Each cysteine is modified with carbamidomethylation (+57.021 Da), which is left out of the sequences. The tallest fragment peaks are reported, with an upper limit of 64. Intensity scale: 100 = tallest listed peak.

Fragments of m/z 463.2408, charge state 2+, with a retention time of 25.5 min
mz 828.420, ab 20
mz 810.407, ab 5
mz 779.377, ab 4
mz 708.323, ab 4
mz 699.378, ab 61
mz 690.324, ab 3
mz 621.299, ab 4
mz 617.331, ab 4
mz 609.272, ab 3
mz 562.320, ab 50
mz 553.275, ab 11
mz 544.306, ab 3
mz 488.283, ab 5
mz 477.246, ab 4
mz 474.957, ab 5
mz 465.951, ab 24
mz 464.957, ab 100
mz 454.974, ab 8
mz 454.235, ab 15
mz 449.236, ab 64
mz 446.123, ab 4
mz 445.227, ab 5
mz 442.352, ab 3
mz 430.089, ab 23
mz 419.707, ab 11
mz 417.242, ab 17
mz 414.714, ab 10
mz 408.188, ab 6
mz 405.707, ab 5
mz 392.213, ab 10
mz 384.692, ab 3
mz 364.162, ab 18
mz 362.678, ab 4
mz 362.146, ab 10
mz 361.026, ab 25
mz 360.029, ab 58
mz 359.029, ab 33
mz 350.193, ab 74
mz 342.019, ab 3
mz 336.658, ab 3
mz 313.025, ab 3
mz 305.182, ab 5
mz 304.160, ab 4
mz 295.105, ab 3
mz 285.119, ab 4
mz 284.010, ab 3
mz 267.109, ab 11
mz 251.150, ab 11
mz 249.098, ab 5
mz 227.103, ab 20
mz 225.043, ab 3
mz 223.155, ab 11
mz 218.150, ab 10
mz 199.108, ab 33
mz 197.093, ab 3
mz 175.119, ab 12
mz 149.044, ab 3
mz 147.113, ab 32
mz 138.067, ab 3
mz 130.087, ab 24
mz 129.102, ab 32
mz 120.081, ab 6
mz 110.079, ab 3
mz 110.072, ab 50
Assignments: 147.113 y1+; 218.150 y2+; 305.182 y3+; 392.213 y4+; 449.236 y5+; 562.320 y6+; 699.378 y7+; 350.193 y7++; 828.420 y8+; 414.714 y8++; 227.103 b2+; 364.162 b3+; 477.246 b4+; 621.299 b6+; 129.102 y1-H2O+; 130.087 y1-NH3+; 544.306 y6-H2O+; 810.407 y8-H2O+; 405.707 y8-H2O++; 690.324 b7-H2O+; 199.108 a2+; 454.235 precursor-H2O++; 223.155 int. HL-CO; 249.098 int. EH-H2O; 251.150 int. HL; 267.109 int. EH; 110.072 immonium H
Proposed peptides:
1. PEHLGSSAK: 99%
Mods: none
Molecular formula: C39H64N12O14
Monoisotopic mass: 924.4665 Da
Precursor error: +0.6 ppm
Intensity explained: 58%
Bonds covered: 8 of 8
Precursor neutral mass: 924.467 Da
Order not shown by the fragments: none

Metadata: The sample was obtained from Homo sapiens. Protein cleavage by trypsin. Fragmentation mode: HCD.